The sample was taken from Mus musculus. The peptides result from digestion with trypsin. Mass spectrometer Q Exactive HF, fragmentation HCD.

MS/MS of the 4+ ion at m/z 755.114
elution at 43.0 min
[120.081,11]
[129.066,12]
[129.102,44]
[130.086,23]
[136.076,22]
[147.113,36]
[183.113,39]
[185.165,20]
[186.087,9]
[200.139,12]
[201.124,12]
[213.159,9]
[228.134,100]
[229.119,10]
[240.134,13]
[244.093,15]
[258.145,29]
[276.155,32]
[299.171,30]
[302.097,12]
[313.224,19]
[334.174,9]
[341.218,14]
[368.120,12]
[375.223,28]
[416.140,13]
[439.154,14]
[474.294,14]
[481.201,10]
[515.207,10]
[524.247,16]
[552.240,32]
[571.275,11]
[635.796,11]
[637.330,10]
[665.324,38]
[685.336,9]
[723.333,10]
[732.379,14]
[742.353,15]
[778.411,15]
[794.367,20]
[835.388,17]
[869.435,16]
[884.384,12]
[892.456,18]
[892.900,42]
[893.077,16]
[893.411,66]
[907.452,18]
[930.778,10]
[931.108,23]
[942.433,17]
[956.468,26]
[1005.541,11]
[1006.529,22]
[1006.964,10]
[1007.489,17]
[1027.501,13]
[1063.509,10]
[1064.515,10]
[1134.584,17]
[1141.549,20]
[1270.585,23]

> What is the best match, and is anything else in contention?
AGVLADDHLIEVN(deam)GENVENASHEEVVEK, 98%

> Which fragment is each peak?
129.066 is b2, 129.102 is y1-H2O, 130.086 is y1-NH3, 147.113 is y1, 185.165 is internal VL-CO, 186.087 is internal NA, 200.139 is a3, 201.124 is internal EV-CO, 213.159 is internal VL, 228.134 is b3, 229.119 is internal EV, 244.093 is internal EN, 258.145 is y2-H2O, 276.155 is y2, 302.097 is internal ADD, 313.224 is a4, 341.218 is b4, 368.120 is internal DDH, 375.223 is y3, 416.140 is internal N(deam)GEN, 439.154 is internal ADDH, 474.294 is y4, 481.201 is internal DDHL, 571.275 is y10++, 635.796 is y11++, 685.336 is y12++, 732.379 is y6, 742.353 is y13++, 835.388 is y15++, 869.435 is y7, 884.384 is y16-NH3++, 892.456 is b9, 892.900 is y16++, 893.077 is y24+++, 930.778 is y25+++, 931.108 is y25+++ iso1, 942.433 is y17++, 956.468 is y8, 1005.541 is b10, 1006.964 is y18++, 1027.501 is y9, 1063.509 is y19++, 1134.584 is b11, 1141.549 is y10, 1270.585 is y11

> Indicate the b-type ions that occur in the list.
b2, b3, b4, b9, b10 and b11.

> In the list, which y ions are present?
y1, y2, y3, y4, y6, y7, y8, y9, y10, y11, y12, y13, y15, y16, y17, y18, y19, y24 and y25.